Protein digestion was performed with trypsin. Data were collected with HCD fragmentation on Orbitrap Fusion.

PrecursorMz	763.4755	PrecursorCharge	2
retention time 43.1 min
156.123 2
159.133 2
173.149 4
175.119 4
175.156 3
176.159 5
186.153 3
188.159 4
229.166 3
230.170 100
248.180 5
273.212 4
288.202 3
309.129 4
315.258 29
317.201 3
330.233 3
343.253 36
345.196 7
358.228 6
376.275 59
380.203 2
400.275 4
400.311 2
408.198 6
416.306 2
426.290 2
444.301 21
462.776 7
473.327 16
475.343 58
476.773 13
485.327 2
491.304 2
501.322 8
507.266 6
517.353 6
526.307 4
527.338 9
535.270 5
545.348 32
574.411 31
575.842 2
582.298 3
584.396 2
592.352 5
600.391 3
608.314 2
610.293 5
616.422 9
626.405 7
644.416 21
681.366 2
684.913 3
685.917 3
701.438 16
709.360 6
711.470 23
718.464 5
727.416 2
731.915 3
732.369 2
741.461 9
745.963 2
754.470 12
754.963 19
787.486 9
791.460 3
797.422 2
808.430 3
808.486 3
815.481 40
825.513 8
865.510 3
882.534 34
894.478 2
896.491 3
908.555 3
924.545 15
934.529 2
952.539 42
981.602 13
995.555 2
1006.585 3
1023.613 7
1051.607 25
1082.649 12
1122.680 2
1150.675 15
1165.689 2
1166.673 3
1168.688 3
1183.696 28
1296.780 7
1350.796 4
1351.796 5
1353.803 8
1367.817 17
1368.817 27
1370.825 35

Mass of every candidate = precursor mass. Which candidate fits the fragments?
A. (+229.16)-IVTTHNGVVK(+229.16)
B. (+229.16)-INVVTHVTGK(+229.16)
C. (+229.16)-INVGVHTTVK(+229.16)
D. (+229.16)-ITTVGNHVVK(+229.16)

D

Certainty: 99%
Peak annotations: 230.17 tag ion | 309.13 int(GNH) | 315.26 a(1) | 343.25 b(1) | 376.28 y(1) | 408.20 int(VGNH) | 416.31 a(2) | 426.29 b(2)-H2O | 444.30 b(2) | 475.34 y(2) | 476.77 b(7)++ | 491.30 y(7)++ | 517.35 a(3) | 526.31 b(8)++ | 527.34 b(3)-H2O | 545.35 b(3) | 574.41 y(3) | 575.84 b(9)++ | 592.35 y(9)++ | 616.42 a(4) | 626.41 b(4)-H2O | 644.42 b(4) | 701.44 b(5) | 711.47 y(4) | 754.47 p-H2O++ | 754.96 p-NH3++ | 787.49 a(6) | 808.49 y(5)-NH3 | 815.48 b(6) | 825.51 y(5) | 865.51 y(6)-NH3 | 882.53 y(6) | 924.55 a(7) | 934.53 b(7)-H2O | 952.54 b(7) | 981.60 y(7) | 1023.61 a(8) | 1051.61 b(8) | 1082.65 y(8) | 1122.68 a(9) | 1150.68 b(9) | 1165.69 y(9)-H2O | 1166.67 y(9)-NH3 | 1183.70 y(9)